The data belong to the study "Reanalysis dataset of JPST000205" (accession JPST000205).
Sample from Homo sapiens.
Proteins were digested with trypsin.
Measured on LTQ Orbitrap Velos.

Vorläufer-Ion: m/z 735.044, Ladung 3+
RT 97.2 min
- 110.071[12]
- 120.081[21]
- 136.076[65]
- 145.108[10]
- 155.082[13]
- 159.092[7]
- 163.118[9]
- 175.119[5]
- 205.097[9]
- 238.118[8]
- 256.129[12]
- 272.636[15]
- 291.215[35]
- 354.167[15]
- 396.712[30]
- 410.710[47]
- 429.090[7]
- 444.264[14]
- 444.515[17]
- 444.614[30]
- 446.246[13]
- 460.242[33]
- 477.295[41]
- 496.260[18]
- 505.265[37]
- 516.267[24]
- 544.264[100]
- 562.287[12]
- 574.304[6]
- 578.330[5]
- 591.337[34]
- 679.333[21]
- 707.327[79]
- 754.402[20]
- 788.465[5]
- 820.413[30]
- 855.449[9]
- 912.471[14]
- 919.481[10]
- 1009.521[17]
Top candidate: [+144.1021]-DFHYIVFGAPGTYNWK[+144.1021] (99%)
Mods: an iTRAQ 4-plex tag on the N-terminus and an iTRAQ 4-plex tag on K16
Bond coverage: 12 of 15
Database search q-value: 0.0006
Measured neutral mass: 2202.110 Da
Labelled peaks: 291.215 is y1, 477.295 is y2, 591.337 is y3, 754.402 is y4, 855.449 is y5, 912.471 is y6, 1009.521 is y7, 505.265 is y7++, 544.264 is b3, 272.636 is b3++, 707.327 is b4, 354.167 is b4++, 820.413 is b5, 410.710 is b5++, 919.481 is b6, 460.242 is b6++, 562.287 is b8++, 496.260 is y7-H2O++, 516.267 is a3, 679.333 is a4, 155.082 is int(PG), 205.097 is int(FG), 238.118 is int(PGT-H2O), 256.129 is int(PGT), 110.071 is immonium H, 120.081 is immonium F, 136.076 is immonium Y, 159.092 is immonium W, 145.108 is intact tag